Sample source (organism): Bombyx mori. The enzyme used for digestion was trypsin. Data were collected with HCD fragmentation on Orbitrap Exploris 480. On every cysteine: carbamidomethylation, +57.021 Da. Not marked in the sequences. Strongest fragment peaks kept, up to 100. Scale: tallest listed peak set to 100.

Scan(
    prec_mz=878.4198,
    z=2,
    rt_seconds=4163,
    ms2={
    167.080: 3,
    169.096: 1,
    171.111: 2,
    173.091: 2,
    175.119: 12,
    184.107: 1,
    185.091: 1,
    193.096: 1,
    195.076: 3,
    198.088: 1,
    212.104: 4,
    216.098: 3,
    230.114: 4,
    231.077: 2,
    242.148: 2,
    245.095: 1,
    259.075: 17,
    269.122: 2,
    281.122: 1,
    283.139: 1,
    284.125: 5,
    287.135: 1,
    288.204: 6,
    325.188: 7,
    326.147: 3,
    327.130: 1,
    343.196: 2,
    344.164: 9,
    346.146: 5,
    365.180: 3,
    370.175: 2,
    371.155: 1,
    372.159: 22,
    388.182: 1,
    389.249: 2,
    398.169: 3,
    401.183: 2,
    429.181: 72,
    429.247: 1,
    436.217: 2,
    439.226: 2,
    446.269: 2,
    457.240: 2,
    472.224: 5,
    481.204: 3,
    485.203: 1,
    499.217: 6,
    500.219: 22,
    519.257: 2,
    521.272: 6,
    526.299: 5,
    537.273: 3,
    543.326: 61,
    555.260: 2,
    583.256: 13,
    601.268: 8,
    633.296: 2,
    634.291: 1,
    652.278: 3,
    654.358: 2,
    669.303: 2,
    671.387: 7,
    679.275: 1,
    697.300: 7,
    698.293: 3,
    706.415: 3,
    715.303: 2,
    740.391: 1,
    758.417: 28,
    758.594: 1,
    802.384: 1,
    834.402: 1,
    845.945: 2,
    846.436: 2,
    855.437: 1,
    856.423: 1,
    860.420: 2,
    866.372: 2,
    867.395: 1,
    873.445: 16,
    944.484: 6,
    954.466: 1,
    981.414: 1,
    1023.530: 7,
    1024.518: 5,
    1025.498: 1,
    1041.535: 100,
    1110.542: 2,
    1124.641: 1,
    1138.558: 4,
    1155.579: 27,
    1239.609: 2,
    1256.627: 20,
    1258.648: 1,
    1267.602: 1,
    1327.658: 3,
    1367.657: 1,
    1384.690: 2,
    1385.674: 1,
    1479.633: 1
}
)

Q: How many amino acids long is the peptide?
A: 17 amino acid residues.

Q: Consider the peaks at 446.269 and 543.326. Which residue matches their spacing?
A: The separation is 97.057, consistent with proline (P) at residue mass 97.053.

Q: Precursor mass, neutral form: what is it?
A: 1754.825 Da. Working: subtract the proton mass 1.00728 from the m/z, then multiply by 2.

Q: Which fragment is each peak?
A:
175.12	y(1) +R
288.20	y(2) +I
389.25	y(3) +T
446.27	y(4) +G
543.33	y(5) +P
671.39	y(6) +Q
758.42	y(7) +S
873.45	y(8) +D
944.48	y(9) +A
1041.54	y(10) +P
521.27	y(10)++
1155.58	y(11) +N
1256.63	y(12) +T
1327.66	y(13) +A
1384.69	y(14) +G
259.08	b(2) +[-17.0265]-QM[+15.9949]
372.16	b(3) +L
429.18	b(4) +G
500.22	b(5) +A
601.27	b(6) +T
715.30	b(7) +N
429.25	y(4)-NH3
526.30	y(5)-NH3
654.36	y(6)-NH3
855.44	y(8)-H2O
856.42	y(8)-NH3
1023.53	y(10)-H2O
1024.52	y(10)-NH3
1138.56	y(11)-NH3
1239.61	y(12)-NH3
1367.66	y(14)-NH3
195.08	b(2)-CH4SO
365.18	b(4)-CH4SO
436.22	b(5)-CH4SO
583.26	b(6)-H2O
697.30	b(7)-H2O
866.37	b(9)-NH3
231.08	a(2)
344.16	a(3)
401.18	a(4)
472.22	a(5)
169.10	internal PA
173.09	internal AT
184.11	internal NP-CO
198.09	internal TN-H2O
212.10	internal NP
216.10	internal TN
230.11	internal GAT
242.15	internal LGA
283.14	internal NPA
284.13	internal PAD
287.14	internal ATN
343.20	internal LGAT
370.18	internal SQPG
371.16	internal PADS
398.17	internal NPAD
499.22	internal PADSQ

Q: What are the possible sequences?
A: [-17.0265]-QM[+15.9949]LGATNPADSQPGTIR - confident, 99%

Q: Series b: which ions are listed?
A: b2, b3, b4, b5, b6 and b7.

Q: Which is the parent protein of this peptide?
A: Nucleoside diphosphate kinase (100101186, Q1HPI5), residues 91 to 107.